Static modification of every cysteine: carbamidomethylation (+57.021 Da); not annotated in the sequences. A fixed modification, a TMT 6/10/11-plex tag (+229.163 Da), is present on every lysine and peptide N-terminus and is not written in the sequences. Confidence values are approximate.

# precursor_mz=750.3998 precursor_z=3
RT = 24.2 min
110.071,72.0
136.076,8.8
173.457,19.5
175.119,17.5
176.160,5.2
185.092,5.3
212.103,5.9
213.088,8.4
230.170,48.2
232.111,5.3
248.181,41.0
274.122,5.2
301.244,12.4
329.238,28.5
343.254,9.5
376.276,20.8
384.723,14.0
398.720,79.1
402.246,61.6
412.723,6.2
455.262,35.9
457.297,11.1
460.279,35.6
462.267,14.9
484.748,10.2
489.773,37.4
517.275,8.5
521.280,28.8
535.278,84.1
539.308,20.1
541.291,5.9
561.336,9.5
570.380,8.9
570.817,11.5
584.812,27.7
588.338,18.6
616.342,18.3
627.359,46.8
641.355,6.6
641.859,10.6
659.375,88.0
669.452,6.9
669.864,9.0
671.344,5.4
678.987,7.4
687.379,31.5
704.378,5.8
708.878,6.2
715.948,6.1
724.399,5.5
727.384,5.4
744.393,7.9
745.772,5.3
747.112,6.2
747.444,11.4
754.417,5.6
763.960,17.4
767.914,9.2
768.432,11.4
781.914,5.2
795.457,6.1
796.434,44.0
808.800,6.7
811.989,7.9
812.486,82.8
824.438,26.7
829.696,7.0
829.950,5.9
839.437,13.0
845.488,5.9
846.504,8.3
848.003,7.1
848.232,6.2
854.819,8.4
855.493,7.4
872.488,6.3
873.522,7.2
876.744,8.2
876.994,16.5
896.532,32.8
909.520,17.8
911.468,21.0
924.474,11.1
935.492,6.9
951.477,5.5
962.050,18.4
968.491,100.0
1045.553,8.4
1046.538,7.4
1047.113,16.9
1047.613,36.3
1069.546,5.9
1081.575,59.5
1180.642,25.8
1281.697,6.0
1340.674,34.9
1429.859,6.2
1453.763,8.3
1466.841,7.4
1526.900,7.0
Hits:
1) INMAHLCVIGSHAVN[+0.9840]GVAR [99%]
Mods: deamidation on N15 | Calculated monoisotopic mass: 2248.1772 Da | Mass error: +0.2 ppm | Bond coverage: 16 of 18 | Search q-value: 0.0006 | From protein: Glycogen phosphorylase, brain form (PYGB, P11216) | Species: Homo sapiens | Residues the ladder does not order: G16-A18
Fragment assignments: [(175.119, "y1"), (402.246, "y4"), (517.275, "y5"), (616.342, "y6"), (687.379, "y7"), (824.438, "y8"), (412.723, "y8^2"), (911.468, "y9"), (968.491, "y10"), (484.748, "y10^2"), (1081.575, "y11"), (541.291, "y11^2"), (1180.642, "y12"), (1340.674, "y13"), (1453.763, "y14"), (727.384, "y14^2"), (343.254, "b1"), (457.297, "b2"), (588.338, "b3"), (659.375, "b4"), (796.434, "b5"), (398.720, "b5^2"), (909.520, "b6"), (455.262, "b6^2"), (1069.546, "b7"), (535.278, "b7^2"), (584.812, "b8^2"), (1281.697, "b9"), (641.355, "b9^2"), (669.864, "b10^2"), (781.914, "b12^2"), (924.474, "b15^2"), (704.378, "b11-H2O^2"), (744.393, "precursor-H2O^3"), (274.122, "internal LC"), (110.071, "imm(H)"), (230.170, "cleaved tag")]

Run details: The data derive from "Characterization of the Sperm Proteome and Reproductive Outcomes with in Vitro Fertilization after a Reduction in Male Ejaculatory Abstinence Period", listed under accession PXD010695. organism=Homo sapiens. Sample details: material: sperm from semen; clinical group: normal. The peptides result from digestion with trypsin. Measured on Orbitrap Fusion (HCD).